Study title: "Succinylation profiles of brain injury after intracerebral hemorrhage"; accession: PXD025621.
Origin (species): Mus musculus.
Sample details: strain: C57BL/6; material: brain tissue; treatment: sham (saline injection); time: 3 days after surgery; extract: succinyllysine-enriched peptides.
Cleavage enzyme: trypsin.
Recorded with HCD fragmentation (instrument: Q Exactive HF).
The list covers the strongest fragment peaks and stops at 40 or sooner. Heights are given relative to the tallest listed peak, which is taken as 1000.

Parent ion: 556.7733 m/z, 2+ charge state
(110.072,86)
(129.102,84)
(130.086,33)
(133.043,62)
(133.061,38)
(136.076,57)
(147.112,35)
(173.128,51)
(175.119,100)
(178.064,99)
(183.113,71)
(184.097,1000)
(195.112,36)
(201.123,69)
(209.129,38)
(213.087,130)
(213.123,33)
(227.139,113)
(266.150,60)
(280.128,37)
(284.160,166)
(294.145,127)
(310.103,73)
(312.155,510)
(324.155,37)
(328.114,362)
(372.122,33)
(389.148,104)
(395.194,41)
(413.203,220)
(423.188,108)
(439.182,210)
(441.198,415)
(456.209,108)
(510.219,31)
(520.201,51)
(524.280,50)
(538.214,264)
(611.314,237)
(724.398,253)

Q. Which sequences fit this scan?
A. C[Carbamidomethyl]K[Succinyl]ISSVYR
Confidence: 0.99

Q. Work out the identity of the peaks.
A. y6 (724.398), y5 (611.314), b2 (389.148), y1 (175.119), a1 (133.043), imm. Y (136.076), y4 (524.280), b2-17 (372.122)

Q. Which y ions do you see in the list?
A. y1, y4, y5 and y6.

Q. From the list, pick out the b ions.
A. b2.

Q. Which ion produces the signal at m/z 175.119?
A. The signal at m/z 175.119 corresponds to y1, namely the last residue (R), charge 1+.

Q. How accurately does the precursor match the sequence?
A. m/z (calc) = 556.7739; error = -1.0 ppm.